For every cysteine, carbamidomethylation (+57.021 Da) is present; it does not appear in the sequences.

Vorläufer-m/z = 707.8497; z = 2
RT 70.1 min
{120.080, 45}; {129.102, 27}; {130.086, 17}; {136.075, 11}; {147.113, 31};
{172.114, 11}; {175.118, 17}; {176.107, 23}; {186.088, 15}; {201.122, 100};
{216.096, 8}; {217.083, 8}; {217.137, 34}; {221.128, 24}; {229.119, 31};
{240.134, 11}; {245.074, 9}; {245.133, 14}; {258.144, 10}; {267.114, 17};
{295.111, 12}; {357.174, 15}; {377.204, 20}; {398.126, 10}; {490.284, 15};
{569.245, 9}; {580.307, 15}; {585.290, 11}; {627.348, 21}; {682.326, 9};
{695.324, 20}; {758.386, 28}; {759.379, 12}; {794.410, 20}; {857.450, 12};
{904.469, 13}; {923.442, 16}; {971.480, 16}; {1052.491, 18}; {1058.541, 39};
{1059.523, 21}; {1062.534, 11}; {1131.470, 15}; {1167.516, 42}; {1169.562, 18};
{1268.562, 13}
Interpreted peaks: y1 +K 147.113; y3 +TE 377.204; y4 +L 490.284; y5 +H 627.348; y6 +M 758.386; y7 +V 857.450; y8 +N 971.480; y9 +S 1058.541; b2 +DL 229.119; b3 +Q 357.174; y1-H2O 129.102; y1-NH3 130.086; y2-H2O 258.144; y10-NH3 1169.562; y10-NH3²⁺ 585.290; a2 201.122; internal QS 216.096
Proposed peptide: DLQSNVMHLTEK, confident
Mods: none
Formula: C59H99N17O21S
Error: -5.2 ppm
Cleavages seen: 9 of 11
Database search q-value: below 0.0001
From protein: ATP-dependent 6-phosphofructokinase, platelet type (Pfkp, P47860)
Location: 614-625
Protein's organism: Rattus norvegicus
Observed mass: 1413.685 Da

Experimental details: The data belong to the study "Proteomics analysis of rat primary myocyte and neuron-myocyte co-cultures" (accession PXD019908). The biological material was derived from Rattus norvegicus. Proteins were subjected to digestion with trypsin. Data were collected on Q Exactive.